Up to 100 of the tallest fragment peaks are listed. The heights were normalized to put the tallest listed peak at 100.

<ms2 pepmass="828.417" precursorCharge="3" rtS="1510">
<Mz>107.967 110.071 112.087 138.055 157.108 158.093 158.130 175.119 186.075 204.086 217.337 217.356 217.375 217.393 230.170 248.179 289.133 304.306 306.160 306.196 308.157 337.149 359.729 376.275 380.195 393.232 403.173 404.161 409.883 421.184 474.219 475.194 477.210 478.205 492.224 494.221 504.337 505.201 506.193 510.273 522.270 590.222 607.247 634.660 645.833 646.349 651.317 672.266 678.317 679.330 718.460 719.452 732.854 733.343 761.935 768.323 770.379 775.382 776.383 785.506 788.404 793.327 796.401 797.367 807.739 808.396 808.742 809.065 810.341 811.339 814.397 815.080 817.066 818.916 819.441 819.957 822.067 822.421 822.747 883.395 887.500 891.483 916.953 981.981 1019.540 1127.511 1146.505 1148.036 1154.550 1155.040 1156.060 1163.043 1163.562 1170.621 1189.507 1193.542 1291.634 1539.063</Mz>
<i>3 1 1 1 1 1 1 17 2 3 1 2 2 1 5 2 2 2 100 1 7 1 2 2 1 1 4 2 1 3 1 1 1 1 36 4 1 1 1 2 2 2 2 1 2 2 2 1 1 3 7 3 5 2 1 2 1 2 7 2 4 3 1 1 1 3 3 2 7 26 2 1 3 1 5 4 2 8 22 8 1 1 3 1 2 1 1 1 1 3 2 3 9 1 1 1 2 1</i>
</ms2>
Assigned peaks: y1 +R at 175.12 | y3 +K[+229.1629]W at 718.46 | y3^2 at 359.73 | y6 +EGD at 1019.54 | y6^2 at 510.27 | y8^2 +RD at 645.83 | y12^2 at 916.95 | b1 +[+229.1629]-Y at 393.23 | b2 +E at 522.27 | b3 +E at 651.32 | b7 at 1193.54 | b9^2 +RD at 732.85 | b10^2 +E at 797.37 | b12^2 +GD at 883.40 | b14^2 +K[+229.1629]W at 1155.04 | y1-18 at 157.11 | y1-17 at 158.09 | b4-18 at 770.38 | prec-18^3 at 822.42 | prec-17^3 at 822.75 | H immonium at 110.07 | R-17 immonium at 112.09 | cleaved tag at 230.17
Best candidate: [+229.1629]-YEEHLYERDEGDK[+229.1629]WR (near certain)
Modifications: a TMT 6/10/11-plex tag on the N-terminus and a TMT 6/10/11-plex tag on K13 | Chemical formula: C105[13C]8H165N27[15N]2O34 | Intensity explained: 23% | Backbone bonds with an ion: 8 of 14 | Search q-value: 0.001 | Organism: Schistosoma japonicum | Precursor neutral mass: 2482.229 Da

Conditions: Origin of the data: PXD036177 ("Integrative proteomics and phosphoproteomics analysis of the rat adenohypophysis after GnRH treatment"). Biological source: Rattus norvegicus. Cleavage enzyme: trypsin. The fragmentation method was HCD, and the measurements were made on Q Exactive HF.